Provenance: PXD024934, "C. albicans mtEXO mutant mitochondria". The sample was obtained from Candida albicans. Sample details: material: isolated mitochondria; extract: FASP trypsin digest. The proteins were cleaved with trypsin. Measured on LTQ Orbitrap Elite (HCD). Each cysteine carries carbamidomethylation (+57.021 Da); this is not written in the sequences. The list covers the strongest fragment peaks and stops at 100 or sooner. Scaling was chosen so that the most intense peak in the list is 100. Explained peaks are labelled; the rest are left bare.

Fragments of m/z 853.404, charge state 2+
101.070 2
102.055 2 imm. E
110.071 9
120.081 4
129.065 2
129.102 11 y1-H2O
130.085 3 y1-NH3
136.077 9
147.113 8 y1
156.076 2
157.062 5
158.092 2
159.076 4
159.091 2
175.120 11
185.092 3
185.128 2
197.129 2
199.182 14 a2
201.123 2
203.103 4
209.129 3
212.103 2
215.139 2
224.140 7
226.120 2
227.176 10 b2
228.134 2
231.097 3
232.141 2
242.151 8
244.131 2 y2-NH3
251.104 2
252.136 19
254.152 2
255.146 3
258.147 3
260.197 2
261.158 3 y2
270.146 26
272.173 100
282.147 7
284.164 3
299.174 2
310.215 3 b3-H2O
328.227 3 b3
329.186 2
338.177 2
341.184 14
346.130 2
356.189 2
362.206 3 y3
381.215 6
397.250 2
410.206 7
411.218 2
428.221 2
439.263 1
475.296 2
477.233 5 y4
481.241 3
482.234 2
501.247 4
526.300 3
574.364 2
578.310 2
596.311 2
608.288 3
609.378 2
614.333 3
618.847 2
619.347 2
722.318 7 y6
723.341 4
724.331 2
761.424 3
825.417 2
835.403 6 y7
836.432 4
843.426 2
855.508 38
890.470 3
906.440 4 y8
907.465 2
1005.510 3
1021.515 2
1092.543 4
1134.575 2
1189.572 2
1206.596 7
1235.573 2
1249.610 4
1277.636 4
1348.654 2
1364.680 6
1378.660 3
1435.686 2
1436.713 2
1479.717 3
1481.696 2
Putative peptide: LLTEDNNALNMDTNK
How sure: 90%
Modified residues: none
Molecular formula: C69H116N20O28S
Theoretical neutral mass: 1704.7989 Da
Matched intensity: 16%
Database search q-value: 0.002
From protein: 3-oxoacyl-[acyl-carrier-protein] synthase (CEM1, Q5ANC6)
Residues: 102-116
Species: Candida albicans
Neutral mass: 1704.793 Da
Residues the ladder does not order: E4-N7, N10-M11